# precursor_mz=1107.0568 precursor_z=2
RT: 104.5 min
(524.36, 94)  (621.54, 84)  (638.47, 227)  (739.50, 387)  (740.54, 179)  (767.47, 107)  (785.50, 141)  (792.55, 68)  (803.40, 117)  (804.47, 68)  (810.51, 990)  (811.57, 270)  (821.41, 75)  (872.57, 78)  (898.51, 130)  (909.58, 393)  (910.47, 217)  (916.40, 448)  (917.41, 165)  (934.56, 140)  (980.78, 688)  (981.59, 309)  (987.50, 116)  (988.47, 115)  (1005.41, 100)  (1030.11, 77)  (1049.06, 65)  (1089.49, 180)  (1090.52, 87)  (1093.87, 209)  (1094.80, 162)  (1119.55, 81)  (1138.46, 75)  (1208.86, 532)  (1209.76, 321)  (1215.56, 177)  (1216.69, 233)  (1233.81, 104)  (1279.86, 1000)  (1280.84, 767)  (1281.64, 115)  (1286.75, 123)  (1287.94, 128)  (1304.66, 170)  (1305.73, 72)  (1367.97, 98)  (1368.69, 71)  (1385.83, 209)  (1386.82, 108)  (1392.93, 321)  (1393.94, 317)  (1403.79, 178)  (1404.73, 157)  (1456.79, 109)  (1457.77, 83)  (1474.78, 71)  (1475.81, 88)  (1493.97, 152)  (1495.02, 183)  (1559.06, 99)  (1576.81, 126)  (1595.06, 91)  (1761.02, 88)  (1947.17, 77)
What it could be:
1. SGETEDTTIADIAVATNAGQIK(+8.01) - 0.99
Modified residues: a heavy SILAC label on K22 | Elemental formula: C85[13C]6H153N23[15N]2O38 | Cleavages seen: 13 of 21 | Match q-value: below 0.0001 | From protein: Enolase (eno, A6QF85) | Protein's organism: Staphylococcus aureus | Neutral mass: 2212.099 Da | Order taken from the database: S1-D6, G19-K22
Fragment ions: 524.36 = y5, 621.54 = y6-NH3, 638.47 = y6, 739.50 = y7, 740.54 = y7 13C, 792.55 = y8-H2O, 803.40 = b8-H2O, 804.47 = b8-H2O 13C, 810.51 = y8, 811.57 = y8 13C, 821.41 = b8, 909.58 = y9, 910.47 = y9 13C, 916.40 = b9-H2O, 917.41 = b9-H2O 13C, 934.56 = b9, 980.78 = y10, 981.59 = y10 13C, 987.50 = b10-H2O, 1005.41 = b10, 1093.87 = y11, 1094.80 = y11 13C, 1208.86 = y12, 1209.76 = y12 13C, 1215.56 = b12-H2O, 1233.81 = b12, 1279.86 = y13, 1280.84 = y13 13C, 1286.75 = b13-H2O, 1304.66 = b13, 1305.73 = b13 13C, 1385.83 = b14-H2O, 1386.82 = b14-H2O 13C, 1392.93 = y14, 1393.94 = y14 13C, 1403.79 = b14, 1404.73 = b14 13C, 1456.79 = b15-H2O, 1457.77 = b15-H2O 13C, 1474.78 = b15, 1493.97 = y15, 1595.06 = y16, 1761.02 = b18

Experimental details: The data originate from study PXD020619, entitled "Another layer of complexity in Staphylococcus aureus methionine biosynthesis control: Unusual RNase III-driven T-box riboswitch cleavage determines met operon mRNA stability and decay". This sample is of Staphylococcus aureus subsp. aureus str. Newman origin. Enzyme used for proteolysis: trypsin. The peptide ions were fragmented by CID. Low-resolution MS/MS; allow 0.5 m/z on fragment masses.